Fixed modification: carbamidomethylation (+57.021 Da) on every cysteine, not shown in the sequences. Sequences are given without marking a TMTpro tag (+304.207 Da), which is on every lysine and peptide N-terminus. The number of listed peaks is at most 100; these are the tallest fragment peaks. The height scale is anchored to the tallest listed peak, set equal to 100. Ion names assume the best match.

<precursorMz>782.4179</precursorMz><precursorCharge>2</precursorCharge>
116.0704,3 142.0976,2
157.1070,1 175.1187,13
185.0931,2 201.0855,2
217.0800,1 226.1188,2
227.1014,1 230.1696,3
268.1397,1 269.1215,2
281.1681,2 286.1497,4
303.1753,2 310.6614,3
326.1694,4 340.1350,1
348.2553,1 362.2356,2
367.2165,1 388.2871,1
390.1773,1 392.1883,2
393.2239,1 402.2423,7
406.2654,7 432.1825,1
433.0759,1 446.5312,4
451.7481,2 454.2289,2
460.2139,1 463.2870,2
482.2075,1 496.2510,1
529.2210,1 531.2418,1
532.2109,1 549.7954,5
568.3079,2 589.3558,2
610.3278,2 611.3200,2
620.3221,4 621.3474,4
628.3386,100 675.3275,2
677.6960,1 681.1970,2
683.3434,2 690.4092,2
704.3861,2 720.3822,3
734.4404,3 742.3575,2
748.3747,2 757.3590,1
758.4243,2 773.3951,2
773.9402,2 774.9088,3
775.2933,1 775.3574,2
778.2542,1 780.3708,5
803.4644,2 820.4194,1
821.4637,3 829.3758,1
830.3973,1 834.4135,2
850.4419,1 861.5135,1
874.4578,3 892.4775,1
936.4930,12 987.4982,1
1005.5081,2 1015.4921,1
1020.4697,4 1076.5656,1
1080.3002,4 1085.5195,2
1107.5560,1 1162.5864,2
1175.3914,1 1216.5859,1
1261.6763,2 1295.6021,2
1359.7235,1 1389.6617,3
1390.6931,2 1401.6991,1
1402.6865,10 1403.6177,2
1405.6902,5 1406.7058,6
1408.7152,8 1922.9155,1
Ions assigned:
* 175.1187 = y1
* 303.1753 = y2
* 402.2423 = y3
* 628.3386 = y5
* 830.3973 = y7
* 406.2654 = b1
* 463.2870 = b2
* 621.3474 = b4
* 734.4404 = b5
* 821.4637 = b6
* 936.4930 = b7
* 1162.5864 = b9
* 1261.6763 = b10
* 157.1070 = y1-H2O
* 286.1497 = y2-NH3
* 610.3278 = y5-H2O
* 611.3200 = y5-NH3
* 803.4644 = b6-H2O
* 227.1014 = int. PE
* 326.1694 = int. PEV
* 454.2289 = int. PEVQ
Proposed sequence: TGGTLSDPEVQR (prob. 0.99)
Modifications: only the fixed ones; Formula: C59[13C]7H111N17[15N]2O24; Theoretical neutral mass: 1562.8225 Da; Explained intensity: 51%; Cleavages seen: 9 of 11; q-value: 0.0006; Source protein: DENN domain-containing protein 1A (DENND1A, Q8TEH3); Residues: 24-35; Order not fixed by the main ion series: G3-T4, P8-E9

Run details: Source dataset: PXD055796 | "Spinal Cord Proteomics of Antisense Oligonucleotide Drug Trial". This one is from Homo sapiens. The sample: run type: fraction series; material: spinal cord tissue; extract: high-pH reversed-phase peptide fraction; fraction: 43. The peptides result from digestion with trypsin. Acquisition: HCD on Orbitrap Astral.